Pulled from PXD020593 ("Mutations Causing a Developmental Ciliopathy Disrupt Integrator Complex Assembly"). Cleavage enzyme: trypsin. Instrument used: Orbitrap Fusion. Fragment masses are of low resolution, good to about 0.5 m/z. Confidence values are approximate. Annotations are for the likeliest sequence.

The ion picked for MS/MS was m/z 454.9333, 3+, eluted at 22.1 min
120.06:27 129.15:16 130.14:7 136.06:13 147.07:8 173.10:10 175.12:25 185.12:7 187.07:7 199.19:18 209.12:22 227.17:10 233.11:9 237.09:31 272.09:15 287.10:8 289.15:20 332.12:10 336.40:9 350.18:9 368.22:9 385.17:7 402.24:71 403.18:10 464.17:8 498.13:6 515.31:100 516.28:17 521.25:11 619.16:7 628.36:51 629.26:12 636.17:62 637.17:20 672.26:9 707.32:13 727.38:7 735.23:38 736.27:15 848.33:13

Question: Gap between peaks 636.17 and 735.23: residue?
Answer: Observed 99.06, residue mass 99.07, matched to valine (V).

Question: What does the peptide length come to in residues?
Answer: 12 residues long.

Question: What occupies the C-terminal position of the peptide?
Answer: R, that is, arginine.

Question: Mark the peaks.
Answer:
175.12 → y1
289.15 → y2
402.24 → y3
515.31 → y4
628.36 → y5
727.38 → y6
237.09 → b2
350.18 → b3
464.17 → b4
233.11 → b4^2
521.25 → b5
636.17 → b6
735.23 → b7
368.22 → b7^2
848.33 → b8
272.09 → y2-NH3
385.17 → y3-NH3
332.12 → b3-H2O
619.16 → b6-NH3
209.12 → a2
403.18 → y3 isotope
516.28 → y4 isotope
629.26 → y5 isotope
637.17 → b6 isotope
736.27 → b7 isotope

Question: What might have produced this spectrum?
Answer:
1. HVLNGDVLLLNR (confident)

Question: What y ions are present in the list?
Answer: y1, y2, y3, y4, y5 and y6.